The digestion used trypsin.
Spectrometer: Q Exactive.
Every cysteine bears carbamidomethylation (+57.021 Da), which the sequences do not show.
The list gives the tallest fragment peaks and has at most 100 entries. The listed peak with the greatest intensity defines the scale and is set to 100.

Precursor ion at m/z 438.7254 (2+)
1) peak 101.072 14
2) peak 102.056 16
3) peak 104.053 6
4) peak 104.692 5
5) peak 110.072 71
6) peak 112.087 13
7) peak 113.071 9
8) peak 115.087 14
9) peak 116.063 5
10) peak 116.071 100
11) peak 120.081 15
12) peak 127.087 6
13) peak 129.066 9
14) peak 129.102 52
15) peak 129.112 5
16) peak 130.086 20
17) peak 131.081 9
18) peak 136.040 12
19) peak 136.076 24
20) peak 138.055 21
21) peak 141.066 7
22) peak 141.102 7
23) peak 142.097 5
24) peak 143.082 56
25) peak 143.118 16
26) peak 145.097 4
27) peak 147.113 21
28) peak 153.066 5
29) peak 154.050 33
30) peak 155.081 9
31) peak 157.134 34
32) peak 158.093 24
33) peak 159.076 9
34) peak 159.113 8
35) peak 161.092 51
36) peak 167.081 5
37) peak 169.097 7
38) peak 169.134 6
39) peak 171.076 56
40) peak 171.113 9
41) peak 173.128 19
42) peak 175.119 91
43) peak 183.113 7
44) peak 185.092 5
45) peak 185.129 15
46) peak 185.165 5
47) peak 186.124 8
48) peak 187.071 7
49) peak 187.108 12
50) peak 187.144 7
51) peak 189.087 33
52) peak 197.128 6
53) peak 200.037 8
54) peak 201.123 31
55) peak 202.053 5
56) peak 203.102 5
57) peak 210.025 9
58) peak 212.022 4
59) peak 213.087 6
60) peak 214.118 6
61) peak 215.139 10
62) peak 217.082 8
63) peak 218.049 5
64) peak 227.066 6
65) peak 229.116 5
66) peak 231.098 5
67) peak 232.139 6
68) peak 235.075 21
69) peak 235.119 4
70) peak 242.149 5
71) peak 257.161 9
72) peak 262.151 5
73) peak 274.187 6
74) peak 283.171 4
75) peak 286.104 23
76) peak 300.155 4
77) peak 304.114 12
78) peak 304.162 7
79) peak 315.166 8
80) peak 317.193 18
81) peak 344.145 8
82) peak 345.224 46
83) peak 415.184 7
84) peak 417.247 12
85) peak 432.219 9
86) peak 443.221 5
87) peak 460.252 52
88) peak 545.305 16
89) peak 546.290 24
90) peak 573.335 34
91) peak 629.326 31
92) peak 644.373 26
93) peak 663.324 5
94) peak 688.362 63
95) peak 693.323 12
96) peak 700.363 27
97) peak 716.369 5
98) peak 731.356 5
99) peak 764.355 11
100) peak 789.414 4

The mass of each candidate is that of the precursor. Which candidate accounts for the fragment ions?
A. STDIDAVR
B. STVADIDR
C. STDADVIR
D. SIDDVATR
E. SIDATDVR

(A)
Per candidate, the matched b and y ions number 9 for A, 4 for B, 6 for C, 3 for D and 4 for E.

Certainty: 0.99
Annotated peaks: 175.12 y1; 274.19 y2; 345.22 y3; 460.25 y4; 573.34 y5; 688.36 y6; 789.41 y7; 189.09 b2; 304.11 b3; 158.09 y1-NH3; 257.16 y2-NH3; 443.22 y4-NH3; 171.08 b2-H2O; 286.10 b3-H2O; 161.09 a2; 300.16 internal IDA; 344.15 internal DID; 415.18 internal DIDA; 112.09 imm R-NH3; 129.11 imm R